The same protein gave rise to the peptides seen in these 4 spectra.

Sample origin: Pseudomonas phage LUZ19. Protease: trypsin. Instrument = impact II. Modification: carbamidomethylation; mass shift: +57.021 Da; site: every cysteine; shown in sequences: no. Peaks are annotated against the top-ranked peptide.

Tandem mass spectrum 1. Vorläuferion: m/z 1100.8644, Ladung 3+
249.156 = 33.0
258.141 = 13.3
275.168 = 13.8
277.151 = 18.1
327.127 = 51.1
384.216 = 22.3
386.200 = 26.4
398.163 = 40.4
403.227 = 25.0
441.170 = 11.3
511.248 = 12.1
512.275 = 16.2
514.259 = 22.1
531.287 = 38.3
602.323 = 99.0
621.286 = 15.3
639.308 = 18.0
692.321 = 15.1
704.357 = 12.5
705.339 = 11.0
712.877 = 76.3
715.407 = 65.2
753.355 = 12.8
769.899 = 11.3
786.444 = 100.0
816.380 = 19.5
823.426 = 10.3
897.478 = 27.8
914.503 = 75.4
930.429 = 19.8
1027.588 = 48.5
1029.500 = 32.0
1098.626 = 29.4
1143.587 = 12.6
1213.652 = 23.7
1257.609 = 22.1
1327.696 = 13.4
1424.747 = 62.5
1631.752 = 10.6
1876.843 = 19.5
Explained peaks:
a2 249.156
y2-NH3 258.141
y2 275.168
b2 277.151
internal PND 327.127
y3-NH3 386.200
y3 403.227
internal NPND 441.170
internal PNDAL 511.248
y4-NH3 514.259
y4 531.287
y5 602.323
b5 621.286
internal PNDALQ 639.308
b6 692.321
y13-NH3++ 704.357
y13++ 712.877
y6 715.407
y14++ 769.899
y7 786.444
b15++ 816.380
y8-NH3 897.478
y8 914.503
b8 930.429
y9 1027.588
b9 1029.500
y10 1098.626
y11 1213.652
b11 1257.609
y12 1327.696
y13 1424.747
b15 1631.752
b17 1876.843
Match: YLSQEATHVLDSTEGMNPNDALQALAQQQK
Match probability: 99%
Not ruled out: nothing close

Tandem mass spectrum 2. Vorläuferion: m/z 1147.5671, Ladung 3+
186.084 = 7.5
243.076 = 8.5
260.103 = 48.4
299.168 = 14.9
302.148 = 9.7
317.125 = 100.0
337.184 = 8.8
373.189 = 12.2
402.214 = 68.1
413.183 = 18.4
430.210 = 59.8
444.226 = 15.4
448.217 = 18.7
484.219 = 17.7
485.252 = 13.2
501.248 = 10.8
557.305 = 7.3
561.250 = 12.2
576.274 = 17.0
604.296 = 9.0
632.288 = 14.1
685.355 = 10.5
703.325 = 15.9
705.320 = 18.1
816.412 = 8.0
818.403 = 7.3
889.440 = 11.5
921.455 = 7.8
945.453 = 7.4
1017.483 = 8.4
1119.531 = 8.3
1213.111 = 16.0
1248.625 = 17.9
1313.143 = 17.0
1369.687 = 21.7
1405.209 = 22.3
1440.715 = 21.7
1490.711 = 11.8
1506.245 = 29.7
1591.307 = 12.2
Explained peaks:
b2-NH3 243.076
b2 260.103
b3 317.125
internal GIMA 373.189
a4 402.214
b4-NH3 413.183
b4 430.210
y3 448.217
b5 561.250
y4 576.274
a6 604.296
b6 632.288
b7 703.325
y5 705.320
b8 816.412
y6 818.403
y7 889.440
y16++ 921.455
b9 945.453
y9 1119.531
y22++ 1213.111
y23++ 1248.625
y24++ 1313.143
y25++ 1369.687
y26++ 1405.209
y27++ 1440.715
y13 1490.711
y28++ 1506.245
y30++ 1591.307
Match: MQGIMAALEAGDINALHTLGTNVTEALEQWDK
Match probability: 99%
Not ruled out: nothing close

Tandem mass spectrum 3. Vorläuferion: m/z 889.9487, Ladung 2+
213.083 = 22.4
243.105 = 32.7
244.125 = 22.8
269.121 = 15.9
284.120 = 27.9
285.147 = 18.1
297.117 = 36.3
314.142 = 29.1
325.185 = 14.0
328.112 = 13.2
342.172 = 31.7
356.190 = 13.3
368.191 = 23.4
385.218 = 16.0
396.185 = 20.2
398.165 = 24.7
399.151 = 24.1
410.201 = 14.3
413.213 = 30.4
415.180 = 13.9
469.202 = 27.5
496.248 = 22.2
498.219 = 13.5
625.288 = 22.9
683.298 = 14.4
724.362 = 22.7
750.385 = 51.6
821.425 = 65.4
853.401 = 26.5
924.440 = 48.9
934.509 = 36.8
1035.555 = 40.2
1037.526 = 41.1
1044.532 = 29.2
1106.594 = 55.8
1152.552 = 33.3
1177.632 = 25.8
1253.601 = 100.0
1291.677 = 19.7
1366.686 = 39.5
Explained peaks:
b4 342.172
internal NGAI 356.190
a5 385.218
b5-NH3 396.185
b5 413.213
y4 496.248
y5 625.288
y6 724.362
y7 853.401
y8 924.440
y9 1037.526
y10 1152.552
y11 1253.601
y12 1366.686
Match: VANGAITDLAEVEAYSR
Match probability: 99%
Not ruled out: nothing close

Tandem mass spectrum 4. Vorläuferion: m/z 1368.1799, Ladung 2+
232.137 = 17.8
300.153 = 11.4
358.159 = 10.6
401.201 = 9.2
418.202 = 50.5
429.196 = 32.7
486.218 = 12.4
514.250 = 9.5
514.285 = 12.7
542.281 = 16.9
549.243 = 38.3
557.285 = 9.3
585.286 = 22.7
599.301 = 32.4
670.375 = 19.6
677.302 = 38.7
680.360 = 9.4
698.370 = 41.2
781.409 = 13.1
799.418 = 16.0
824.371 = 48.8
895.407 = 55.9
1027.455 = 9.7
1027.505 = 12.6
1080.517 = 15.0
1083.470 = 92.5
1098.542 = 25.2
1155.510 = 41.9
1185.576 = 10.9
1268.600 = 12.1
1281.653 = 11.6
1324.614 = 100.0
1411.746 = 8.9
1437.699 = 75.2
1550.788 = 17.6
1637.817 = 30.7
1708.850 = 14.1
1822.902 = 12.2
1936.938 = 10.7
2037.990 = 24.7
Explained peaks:
y2 232.137
b3 300.153
internal DEL 358.159
a4 401.201
y4 418.202
b4 429.196
a5 514.285
b5 542.281
y5 549.243
b6 599.301
a7 670.375
y6 677.302
b7-H2O 680.360
b7 698.370
b8-H2O 781.409
b8 799.418
y7 824.371
y8 895.407
b10 1027.505
b11-H2O 1080.517
y10 1083.470
b11 1098.542
b12 1185.576
y13 1324.614
b14 1411.746
y14 1437.699
y15 1550.788
y16 1637.817
y17 1708.850
y18 1822.902
y19 1936.938
y20 2037.990
Match: LADELGVTNNASILGLAGMAFQMGEGR
Match probability: 99%
Not ruled out: nothing close

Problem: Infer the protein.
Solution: Internal virion protein (gp36, A9J7C3).

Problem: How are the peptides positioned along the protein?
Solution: YLSQEATHVLDSTEGMNPNDALQALAQQQK (135-164), VANGAITDLAEVEAYSR (307-323), MQGIMAALEAGDINALHTLGTNVTEALEQWDK (353-384), LADELGVTNNASILGLAGMAFQMGEGR (808-834).

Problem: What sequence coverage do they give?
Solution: Sequence coverage: 106/898 residues, 12%.